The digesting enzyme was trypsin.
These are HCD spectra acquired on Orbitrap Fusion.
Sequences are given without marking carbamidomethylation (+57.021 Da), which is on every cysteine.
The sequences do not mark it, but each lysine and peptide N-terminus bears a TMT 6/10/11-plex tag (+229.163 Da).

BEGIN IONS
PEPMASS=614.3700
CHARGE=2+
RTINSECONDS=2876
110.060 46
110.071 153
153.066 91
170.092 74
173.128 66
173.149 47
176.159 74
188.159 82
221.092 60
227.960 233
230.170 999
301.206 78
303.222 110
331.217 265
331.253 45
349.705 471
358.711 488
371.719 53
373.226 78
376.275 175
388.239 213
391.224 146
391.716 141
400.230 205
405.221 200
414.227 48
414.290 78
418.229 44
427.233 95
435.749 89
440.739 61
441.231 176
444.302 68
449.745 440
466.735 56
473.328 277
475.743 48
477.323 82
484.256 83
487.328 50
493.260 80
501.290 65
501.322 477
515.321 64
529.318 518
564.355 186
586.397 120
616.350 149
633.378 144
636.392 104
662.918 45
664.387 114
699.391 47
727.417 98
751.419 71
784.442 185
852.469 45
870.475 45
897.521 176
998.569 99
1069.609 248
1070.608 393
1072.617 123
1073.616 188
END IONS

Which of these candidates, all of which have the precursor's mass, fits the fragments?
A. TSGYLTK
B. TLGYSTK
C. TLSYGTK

Option B, TLGYSTK. Ion types: b and y; matched: 6 for A, 12 for B and 8 for C.

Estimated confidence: near certain, 99%
Fragment matches: tag ion = 230.170; a1 = 303.222; b1 = 331.217; y1 = 376.275; b2 = 444.302; a3 = 473.328; y2 = 477.323; b3 = 501.322; y3 = 564.355; a4 = 636.392; b4 = 664.387; y4 = 727.417; b5 = 751.419; y5 = 784.442; b6 = 852.469; y6 = 897.521